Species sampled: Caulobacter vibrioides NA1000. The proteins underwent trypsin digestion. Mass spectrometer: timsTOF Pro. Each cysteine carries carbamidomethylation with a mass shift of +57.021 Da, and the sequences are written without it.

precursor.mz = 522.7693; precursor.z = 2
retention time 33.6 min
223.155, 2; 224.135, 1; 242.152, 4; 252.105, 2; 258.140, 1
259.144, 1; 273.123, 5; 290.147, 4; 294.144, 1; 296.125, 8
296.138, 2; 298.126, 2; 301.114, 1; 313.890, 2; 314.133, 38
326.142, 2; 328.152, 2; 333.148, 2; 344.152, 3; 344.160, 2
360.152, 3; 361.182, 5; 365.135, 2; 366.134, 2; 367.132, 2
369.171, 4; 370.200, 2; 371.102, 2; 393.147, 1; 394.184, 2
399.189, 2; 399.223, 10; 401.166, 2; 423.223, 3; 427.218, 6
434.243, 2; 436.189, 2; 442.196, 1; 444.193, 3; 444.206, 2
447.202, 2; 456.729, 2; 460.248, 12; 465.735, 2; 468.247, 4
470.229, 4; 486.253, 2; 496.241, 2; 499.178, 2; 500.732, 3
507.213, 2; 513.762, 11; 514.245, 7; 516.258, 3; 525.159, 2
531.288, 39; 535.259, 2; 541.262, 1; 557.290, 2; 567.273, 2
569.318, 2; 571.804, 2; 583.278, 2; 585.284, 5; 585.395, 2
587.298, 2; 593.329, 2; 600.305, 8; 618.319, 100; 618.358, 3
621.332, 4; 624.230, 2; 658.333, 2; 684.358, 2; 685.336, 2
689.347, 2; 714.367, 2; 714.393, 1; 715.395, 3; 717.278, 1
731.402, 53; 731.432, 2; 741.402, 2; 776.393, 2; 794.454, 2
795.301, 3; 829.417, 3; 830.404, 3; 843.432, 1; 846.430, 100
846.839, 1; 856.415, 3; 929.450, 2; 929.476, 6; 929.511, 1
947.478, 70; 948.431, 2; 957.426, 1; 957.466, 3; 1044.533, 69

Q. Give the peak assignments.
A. y2 = 290.15; y3 = 361.18; y4 = 460.25; y5 = 531.29; y6 = 618.32; y7 = 731.40; y8 = 846.43; y9 = 947.48; b3 = 314.13; b4 = 427.22; b5 = 514.25; b6 = 585.28; b7 = 684.36; y2-NH3 = 273.12; y3-NH3 = 344.16; y6-H2O = 600.31; y9-H2O = 929.48; b3-H2O = 296.13; b5-H2O = 496.24; b6-H2O = 567.27; a4 = 399.22; a5 = 486.25; a6 = 557.29; precursor-H2O++ = 513.76; precursor = 1044.53

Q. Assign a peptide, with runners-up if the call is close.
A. PTDLSAVADR, probability 99%

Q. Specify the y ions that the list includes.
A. y2, y3, y4, y5, y6, y7, y8 and y9.

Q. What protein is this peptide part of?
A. Cysteine desulfhydrase/selenocysteine lyase (CCNA_02979, A0A0H3CDL2), residues 205 to 214.

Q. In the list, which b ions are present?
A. b3, b4, b5, b6 and b7.

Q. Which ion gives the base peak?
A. Peak m/z 618.319 -> y6: the last 6 residues (SAVADR), charge 1+.